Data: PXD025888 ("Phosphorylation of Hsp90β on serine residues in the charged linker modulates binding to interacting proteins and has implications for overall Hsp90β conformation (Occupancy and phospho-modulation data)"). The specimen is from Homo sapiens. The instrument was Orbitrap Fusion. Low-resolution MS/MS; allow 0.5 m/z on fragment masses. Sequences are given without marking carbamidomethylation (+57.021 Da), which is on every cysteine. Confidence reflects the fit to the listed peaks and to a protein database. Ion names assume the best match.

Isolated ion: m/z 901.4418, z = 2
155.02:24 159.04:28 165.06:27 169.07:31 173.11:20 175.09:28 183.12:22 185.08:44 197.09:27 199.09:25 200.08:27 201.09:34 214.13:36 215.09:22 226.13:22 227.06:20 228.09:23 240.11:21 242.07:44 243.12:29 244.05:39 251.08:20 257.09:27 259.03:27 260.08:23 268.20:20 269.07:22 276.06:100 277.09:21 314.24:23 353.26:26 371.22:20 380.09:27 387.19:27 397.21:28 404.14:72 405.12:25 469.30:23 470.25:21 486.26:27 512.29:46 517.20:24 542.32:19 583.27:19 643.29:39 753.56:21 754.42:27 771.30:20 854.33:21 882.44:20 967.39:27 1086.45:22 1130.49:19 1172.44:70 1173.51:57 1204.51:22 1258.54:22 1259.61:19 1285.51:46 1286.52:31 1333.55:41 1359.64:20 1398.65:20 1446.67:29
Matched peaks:
m/z 155.02: y1 +K[Label:13C(6)15N(2)]
m/z 269.07: y2 +N
m/z 397.21: y3 +Q
m/z 512.29: y4 +D
m/z 643.29: y5 +M
m/z 771.30: y6 +Q
m/z 1172.44: y9 +SWQ
m/z 1285.51: y10 +L
m/z 1398.65: y11 +I
m/z 276.06: b2 +FQ
m/z 404.14: b3 +Q
m/z 517.20: b4 +I
m/z 251.08: y2-H2O
m/z 380.09: y3-NH3
m/z 259.03: b2-NH3
m/z 387.19: b3-NH3
m/z 159.04: immonium W
m/z 405.12: b3+i
m/z 1173.51: y9+i
m/z 1286.52: y10+i
Candidate: FQQILSWQQMDQNK[Label:13C(6)15N(2)] (very strong, 99%)
Modifications: a heavy SILAC label on K14
Formula: C73[13C]6H120N20[15N]2O24S
Bonds covered: 10 of 13
Species: Homo sapiens
Neutral mass: 1800.869 Da
Residues whose order the peaks leave open: F1-Q2, S6-Q8